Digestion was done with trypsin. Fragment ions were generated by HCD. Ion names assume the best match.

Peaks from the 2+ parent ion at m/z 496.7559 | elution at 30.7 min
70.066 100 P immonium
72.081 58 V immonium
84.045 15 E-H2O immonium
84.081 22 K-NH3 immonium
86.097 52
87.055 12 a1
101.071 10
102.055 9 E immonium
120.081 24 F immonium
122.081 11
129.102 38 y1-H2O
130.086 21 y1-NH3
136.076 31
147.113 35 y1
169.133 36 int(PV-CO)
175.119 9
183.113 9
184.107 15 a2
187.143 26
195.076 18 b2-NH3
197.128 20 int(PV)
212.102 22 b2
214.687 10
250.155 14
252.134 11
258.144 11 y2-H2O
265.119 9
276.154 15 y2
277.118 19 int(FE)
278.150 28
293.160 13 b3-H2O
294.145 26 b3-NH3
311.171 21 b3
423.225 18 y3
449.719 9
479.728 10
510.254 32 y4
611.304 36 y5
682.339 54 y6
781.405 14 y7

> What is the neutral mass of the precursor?
M = (m/z − 1.00728) × 2 = 991.497 Da.

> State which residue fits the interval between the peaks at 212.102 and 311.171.
Delta = 99.069; match: valine (V) (residue mass 99.068).

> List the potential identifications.
1. NPVATSFEK 99%

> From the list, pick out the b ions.
b2 and b3.

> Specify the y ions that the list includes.
y1, y2, y3, y4, y5, y6 and y7.

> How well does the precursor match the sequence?
By calculation the m/z is 496.7560, which means an error of -0.2 ppm.

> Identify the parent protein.
Photosystem I P700 chlorophyll a apoprotein A1 (psaA, G9FI90, Phaeocystis antarctica), residues 20 to 28; it is shared, with other genes numbering 1.